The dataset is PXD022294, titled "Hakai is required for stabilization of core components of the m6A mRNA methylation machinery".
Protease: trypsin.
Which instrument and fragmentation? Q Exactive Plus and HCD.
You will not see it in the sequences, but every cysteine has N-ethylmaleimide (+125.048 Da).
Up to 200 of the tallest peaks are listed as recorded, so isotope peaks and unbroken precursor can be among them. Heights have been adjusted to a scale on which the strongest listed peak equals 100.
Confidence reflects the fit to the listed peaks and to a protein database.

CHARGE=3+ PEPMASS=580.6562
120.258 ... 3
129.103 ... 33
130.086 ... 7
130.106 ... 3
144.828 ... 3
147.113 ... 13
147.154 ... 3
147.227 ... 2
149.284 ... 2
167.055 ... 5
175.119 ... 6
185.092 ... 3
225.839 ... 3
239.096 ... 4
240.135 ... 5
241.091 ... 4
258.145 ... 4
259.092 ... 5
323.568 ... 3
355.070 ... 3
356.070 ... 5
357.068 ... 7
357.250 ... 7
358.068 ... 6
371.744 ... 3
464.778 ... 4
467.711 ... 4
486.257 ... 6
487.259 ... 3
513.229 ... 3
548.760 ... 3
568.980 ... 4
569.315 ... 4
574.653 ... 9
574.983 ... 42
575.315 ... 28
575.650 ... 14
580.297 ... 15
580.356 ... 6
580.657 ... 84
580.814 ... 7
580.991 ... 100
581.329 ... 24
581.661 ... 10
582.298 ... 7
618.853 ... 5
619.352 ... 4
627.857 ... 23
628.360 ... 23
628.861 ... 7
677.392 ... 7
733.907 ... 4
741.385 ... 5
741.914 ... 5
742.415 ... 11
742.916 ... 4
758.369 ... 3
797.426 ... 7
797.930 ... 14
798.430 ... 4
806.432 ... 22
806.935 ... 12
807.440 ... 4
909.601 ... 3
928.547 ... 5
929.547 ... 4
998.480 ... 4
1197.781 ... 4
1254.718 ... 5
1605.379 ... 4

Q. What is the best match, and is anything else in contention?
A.
* KEEVPSAAGEKEKPIK | near certain

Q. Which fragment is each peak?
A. y1-H2O (129.103); y1-NH3 (130.086); y1-H2O M+1 (130.106); y1 (147.113); b3-H2O++ (185.092); b2-H2O (240.135); b2 (258.145); internal EE (259.092); y3 (357.250); y6++ (371.744); y8++ (464.778); b4 (486.257); b4 M+1 (487.259); internal PSAAGE (513.229); precursor-H2O+++ (574.653); precursor-NH3+++ (574.983); precursor-NH3+++ M+1 (575.315); precursor-NH3+++ M+2 (575.650); precursor+++ (580.657); precursor+++ M+1 (580.991); precursor+++ M+2 (581.329); precursor+++ M+3 (581.661); y12-H2O++ (618.853); y12-H2O++ M+1 (619.352); y12++ (627.857); y12++ M+1 (628.360); y12++ M+2 (628.861); y13++ (677.392); b7 (741.385); y14++ (741.914); b15++ (797.426); y15-NH3++ (797.930); y15-NH3++ M+1 (798.430); y15++ (806.432); y15++ M+1 (806.935); y15++ M+2 (807.440); y8 (928.547); y8 M+1 (929.547); b10 (998.480); y12 (1254.718)

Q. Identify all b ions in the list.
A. b2, b4, b7, b10 and b15.

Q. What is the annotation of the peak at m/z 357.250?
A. The signal at m/z 357.250 corresponds to y3, namely the last 3 residues (PIK), charge 1+.

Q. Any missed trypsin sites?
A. 2, on the C-terminal side of K1 and K11.